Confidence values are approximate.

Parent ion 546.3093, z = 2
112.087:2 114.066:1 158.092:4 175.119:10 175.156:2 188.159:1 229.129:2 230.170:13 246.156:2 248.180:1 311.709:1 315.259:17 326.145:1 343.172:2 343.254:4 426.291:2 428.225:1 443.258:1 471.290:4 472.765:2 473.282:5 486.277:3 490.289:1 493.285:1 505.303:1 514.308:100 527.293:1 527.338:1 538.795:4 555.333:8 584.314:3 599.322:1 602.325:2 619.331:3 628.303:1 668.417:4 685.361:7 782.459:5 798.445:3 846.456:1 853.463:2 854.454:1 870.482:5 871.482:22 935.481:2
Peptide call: [+229.1629]-IM[+15.9949]EINAR (99%)
Modified residues: a TMT 6/10/11-plex tag on the N-terminus and oxidation on M2; Calculated monoisotopic mass: 1090.6008 Da; Precursor error: +3.0 ppm; Intensity explained: 75%; Cleavages seen: 5 of 6; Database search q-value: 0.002; Residues whose order the peaks leave open: I4-N5
Fragment annotation: 112.087 is imm. R-NH3 | 158.092 is y1-NH3 | 175.119 is y1 | 229.129 is y2-NH3 | 230.170 is intact tag | 246.156 is y2 | 315.259 is a1 | 343.172 is y3-NH3 | 343.254 is b1 | 426.291 is b2-CH4SO | 473.282 is y4 | 490.289 is b2 | 514.308 is precursor-CH4SO++ | 555.333 is b3-CH4SO | 584.314 is y5-H2O | 602.325 is y5 | 619.331 is b3 | 668.417 is b4-CH4SO | 685.361 is y6-CH4SO | 782.459 is b5-CH4SO | 846.456 is b5

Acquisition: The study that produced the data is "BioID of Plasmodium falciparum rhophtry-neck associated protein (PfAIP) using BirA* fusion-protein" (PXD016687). The analysed material came from Plasmodium falciparum. The digest was prepared with trypsin.